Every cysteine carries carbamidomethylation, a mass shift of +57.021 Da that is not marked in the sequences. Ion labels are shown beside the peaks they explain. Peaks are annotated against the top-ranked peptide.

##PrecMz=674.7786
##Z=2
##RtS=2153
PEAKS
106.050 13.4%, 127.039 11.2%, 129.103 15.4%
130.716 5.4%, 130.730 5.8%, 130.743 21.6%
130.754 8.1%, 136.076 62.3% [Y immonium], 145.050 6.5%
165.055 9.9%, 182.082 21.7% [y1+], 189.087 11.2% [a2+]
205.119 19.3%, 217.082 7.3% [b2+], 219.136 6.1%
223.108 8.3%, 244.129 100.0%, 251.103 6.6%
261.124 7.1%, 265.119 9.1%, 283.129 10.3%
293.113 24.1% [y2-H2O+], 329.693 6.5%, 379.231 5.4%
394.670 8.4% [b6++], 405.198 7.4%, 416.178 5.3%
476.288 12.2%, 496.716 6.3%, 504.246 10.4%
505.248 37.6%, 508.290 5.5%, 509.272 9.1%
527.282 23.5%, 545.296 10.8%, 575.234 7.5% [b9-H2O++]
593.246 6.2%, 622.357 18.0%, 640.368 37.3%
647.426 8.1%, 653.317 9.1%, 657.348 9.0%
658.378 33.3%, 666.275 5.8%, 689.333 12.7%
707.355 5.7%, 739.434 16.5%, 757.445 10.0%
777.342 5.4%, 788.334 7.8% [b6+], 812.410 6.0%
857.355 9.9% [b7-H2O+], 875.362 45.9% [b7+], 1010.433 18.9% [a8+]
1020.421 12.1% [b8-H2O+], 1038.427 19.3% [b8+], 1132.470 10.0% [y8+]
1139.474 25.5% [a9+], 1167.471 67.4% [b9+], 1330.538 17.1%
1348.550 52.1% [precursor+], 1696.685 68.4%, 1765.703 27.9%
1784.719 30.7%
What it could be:
* DTDYRHSYEY (almost certain)
Modifications: none
Molecular formula: C59H77N15O22
Theoretical neutral mass: 1347.5368 Da
Share of listed intensity explained: 36%
Bonds covered: 5 of 9
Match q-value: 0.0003
Organism: Homo sapiens
Precursor neutral mass: 1347.543 Da
Order not fixed by the main ion series: D1-T2, D3-H6

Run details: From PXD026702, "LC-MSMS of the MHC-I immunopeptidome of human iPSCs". The sample derives from Homo sapiens. No protease was added before measurement. Spectrometer: Q Exactive HF.